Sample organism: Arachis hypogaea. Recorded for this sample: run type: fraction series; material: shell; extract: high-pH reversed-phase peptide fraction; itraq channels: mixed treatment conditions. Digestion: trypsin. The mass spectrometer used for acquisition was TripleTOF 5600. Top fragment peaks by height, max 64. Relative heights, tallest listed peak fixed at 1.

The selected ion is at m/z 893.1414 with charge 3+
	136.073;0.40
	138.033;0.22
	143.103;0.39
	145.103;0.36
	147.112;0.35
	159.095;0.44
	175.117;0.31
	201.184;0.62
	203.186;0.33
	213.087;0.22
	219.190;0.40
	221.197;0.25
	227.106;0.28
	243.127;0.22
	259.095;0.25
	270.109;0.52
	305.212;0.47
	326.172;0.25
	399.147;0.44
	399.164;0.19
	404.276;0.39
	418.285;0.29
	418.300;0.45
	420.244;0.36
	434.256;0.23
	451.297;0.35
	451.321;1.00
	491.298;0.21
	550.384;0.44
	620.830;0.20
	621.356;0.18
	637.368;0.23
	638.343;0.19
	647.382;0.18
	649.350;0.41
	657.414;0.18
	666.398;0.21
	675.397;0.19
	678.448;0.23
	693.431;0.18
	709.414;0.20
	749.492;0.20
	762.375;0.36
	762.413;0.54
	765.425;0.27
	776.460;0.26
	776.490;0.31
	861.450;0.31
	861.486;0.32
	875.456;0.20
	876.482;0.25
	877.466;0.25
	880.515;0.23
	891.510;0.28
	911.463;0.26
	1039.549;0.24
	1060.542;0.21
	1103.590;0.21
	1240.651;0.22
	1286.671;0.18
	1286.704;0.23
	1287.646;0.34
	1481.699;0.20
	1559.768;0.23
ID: [iTRAQ8plex]-VSFADSFIDPGDEIMAQVK[iTRAQ8plex] (99%)
Chemical formula: C106[13C]14H189N27[15N]2O37S; Calculated monoisotopic mass: 2676.3930 Da; Bonds covered: 9 of 18; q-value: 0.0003; Measured neutral mass: 2676.402 Da
Fragment assignments:
451.321  y1
550.384  y2
678.448  y3
749.492  y4
880.515  y5
404.276  b1
709.414  b4
911.463  b6
1286.671  b9
875.456  y13-NH3^2+
305.212  tag ion